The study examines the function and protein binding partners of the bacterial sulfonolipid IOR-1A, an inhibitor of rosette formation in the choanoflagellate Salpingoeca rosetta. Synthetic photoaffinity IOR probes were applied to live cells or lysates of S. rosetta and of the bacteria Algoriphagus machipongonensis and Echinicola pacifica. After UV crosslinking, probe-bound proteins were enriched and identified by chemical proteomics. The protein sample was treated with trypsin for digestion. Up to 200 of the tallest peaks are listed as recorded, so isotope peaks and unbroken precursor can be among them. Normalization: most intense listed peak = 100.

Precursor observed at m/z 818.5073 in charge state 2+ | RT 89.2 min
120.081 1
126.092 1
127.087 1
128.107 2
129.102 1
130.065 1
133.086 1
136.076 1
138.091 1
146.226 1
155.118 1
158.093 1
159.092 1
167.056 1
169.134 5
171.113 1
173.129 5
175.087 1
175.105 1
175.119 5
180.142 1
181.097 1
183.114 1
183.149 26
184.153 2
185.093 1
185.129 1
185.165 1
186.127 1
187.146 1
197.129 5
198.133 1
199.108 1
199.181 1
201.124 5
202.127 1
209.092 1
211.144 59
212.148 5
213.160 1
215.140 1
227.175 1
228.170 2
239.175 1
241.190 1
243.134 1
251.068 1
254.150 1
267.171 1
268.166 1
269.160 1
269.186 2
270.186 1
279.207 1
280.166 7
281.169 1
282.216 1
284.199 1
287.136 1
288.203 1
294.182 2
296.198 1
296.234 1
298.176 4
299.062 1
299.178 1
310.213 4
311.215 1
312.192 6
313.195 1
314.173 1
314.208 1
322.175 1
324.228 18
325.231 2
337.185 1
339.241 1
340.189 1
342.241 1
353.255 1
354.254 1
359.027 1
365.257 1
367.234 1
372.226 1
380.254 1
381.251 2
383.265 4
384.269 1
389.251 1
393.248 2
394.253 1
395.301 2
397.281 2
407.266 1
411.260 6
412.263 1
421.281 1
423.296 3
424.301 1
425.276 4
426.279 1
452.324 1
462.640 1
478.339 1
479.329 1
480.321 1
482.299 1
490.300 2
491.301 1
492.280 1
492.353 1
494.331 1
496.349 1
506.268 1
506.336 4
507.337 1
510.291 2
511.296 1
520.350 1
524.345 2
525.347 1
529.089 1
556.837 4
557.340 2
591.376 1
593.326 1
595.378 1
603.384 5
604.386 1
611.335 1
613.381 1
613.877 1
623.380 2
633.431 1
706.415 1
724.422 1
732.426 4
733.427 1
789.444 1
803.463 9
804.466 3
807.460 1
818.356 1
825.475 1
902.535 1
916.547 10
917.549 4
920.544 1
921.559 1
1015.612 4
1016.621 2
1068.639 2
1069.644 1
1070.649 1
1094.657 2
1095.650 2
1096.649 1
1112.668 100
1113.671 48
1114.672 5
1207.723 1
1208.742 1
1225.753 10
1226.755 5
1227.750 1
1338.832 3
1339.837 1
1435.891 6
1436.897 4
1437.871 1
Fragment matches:
| m/z | ion |
|---|---|
| 175.119 | y(1) |
| 288.203 | y(2) |
| 389.251 | y(3) |
| 490.300 | y(4) |
| 603.384 | y(5) |
| 732.426 | y(6) |
| 803.463 | y(7) |
| 916.547 | y(8) |
| 1015.612 | y(9) |
| 1112.668 | y(10) |
| 556.837 | y(10)(2+) |
| 1225.753 | y(11) |
| 613.381 | y(11)(2+) |
| 1338.832 | y(12) |
| 1435.891 | y(13) |
| 201.124 | b(2) |
| 298.176 | b(3) |
| 411.260 | b(4) |
| 524.345 | b(5) |
| 158.093 | y(1)-17 |
| 372.226 | y(3)-17 |
| 1094.657 | y(10)-18 |
| 1095.650 | y(10)-17 |
| 183.114 | b(2)-18 |
| 280.166 | b(3)-18 |
| 393.248 | b(4)-18 |
| 506.336 | b(5)-18 |
| 173.129 | a(2) |
| 383.265 | a(4) |
| 496.349 | a(5) |
| 169.134 | int. PV-28 |
| 171.113 | int. TP-28 |
| 181.097 | int. TP-18 |
| 183.149 | int. PL-28 |
| 185.129 | int. LA |
| 185.165 | int. VL-28 |
| 187.146 | int. LT-28 |
| 197.129 | int. PV |
| 199.108 | int. TP |
| 199.181 | int. LL-28 |
| 211.144 | int. PL |
| 213.160 | int. VL |
| 215.140 | int. LT |
| 227.175 | int. LL |
| 243.134 | int. EL |
| 284.199 | int. VLA |
| 294.182 | int. TPL-18 |
| 310.213 | int. LPV |
| 312.192 | int. TPL |
| 314.173 | int. LAE |
| 324.228 | int. PLL |
| 381.251 | int. PVLA |
| 421.281 | int. PLLP |
| 423.296 | int. LLPV |
| 425.276 | int. TPLL |
| 510.291 | int. PVLAE |
| 520.350 | int. PLLPV |
| 623.380 | int. PVLAEL |
| 633.431 | int. PLLPVL |
| 184.153 | int. PL-28 M+1 |
| 198.133 | int. PV M+1 |
| 202.127 | b(2) M+1 |
| 212.148 | int. PL M+1 |
| 281.169 | b(3)-18 M+1 |
| 299.178 | b(3) M+1 |
| 311.215 | int. LPV M+1 |
| 313.195 | int. TPL M+1 |
| 325.231 | int. PLL M+1 |
| 384.269 | a(4) M+1 |
| 394.253 | b(4)-18 M+1 |
| 412.263 | b(4) M+1 |
| 424.301 | int. LLPV M+1 |
| 426.279 | int. TPLL M+1 |
| 491.301 | y(4) M+1 |
| 507.337 | b(5)-18 M+1 |
| 511.296 | int. PVLAE M+1 |
| 525.347 | b(5) M+1 |
| 557.340 | y(10)(2+) M+1 |
| 604.386 | y(5) M+1 |
| 613.877 | y(11)(2+) M+1 |
| 733.427 | y(6) M+1 |
| 804.466 | y(7) M+1 |
| 917.549 | y(8) M+1 |
| 1016.621 | y(9) M+1 |
| 1096.649 | y(10)-17 M+1 |
| 1113.671 | y(10) M+1 |
| 1114.672 | y(10) M+2 |
| 1226.755 | y(11) M+1 |
| 1227.750 | y(11) M+2 |
| 1339.837 | y(12) M+1 |
| 1436.897 | y(13) M+1 |
Possible peptides: {"VTPLLPVLAELTTLR": "confident, 99%"}
Modified residues: none
Elemental formula: C76H134N18O21
Calculated mass: 1634.9971 Da
Intensity explained: 90%
Backbone bonds with an ion: 13 of 14
Source protein: TOG domain-containing protein (PTSG_07596, F2UH81)
Position in protein: 559-573
Protein's organism: Salpingoeca rosetta
Measured neutral mass: 1635.000 Da